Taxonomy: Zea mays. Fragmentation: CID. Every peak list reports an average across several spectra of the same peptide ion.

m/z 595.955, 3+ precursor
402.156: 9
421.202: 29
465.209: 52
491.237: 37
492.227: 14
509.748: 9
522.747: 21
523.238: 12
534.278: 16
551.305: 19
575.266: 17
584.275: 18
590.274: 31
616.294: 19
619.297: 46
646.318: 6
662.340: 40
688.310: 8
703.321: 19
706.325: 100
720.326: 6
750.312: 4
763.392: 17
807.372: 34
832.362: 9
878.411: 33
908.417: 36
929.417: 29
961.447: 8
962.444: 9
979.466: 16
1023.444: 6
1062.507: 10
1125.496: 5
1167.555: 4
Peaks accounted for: b3+ (421.202), y5+ (491.237), b4+ (534.278), b10-H2O++ (575.266), b10++ (584.275), precursor-NH3+++ (590.274), y6+ (619.297), b5+ (662.340), y7-H2O+ (688.310), y7+ (706.325), b13++ (720.326), b6+ (763.392), y8+ (807.372), b7+ (878.411), y9+ (908.417), b8-H2O+ (961.447), b8-H2O+ isotope (962.444), b8+ (979.466), y10+ (1023.444)
Candidates, best first: {"KYEIQTDTTSQGSAEK": "very strong, 99%"}
Molecular formula: C74H120N20O31 | Monoisotopic mass: 1784.8428 Da | Explained intensity: 68% | Backbone bonds with an ion: 10 of 15 | From protein: DNA-directed RNA polymerase subunit beta (rpoB, P16023) | Protein positions: 698-713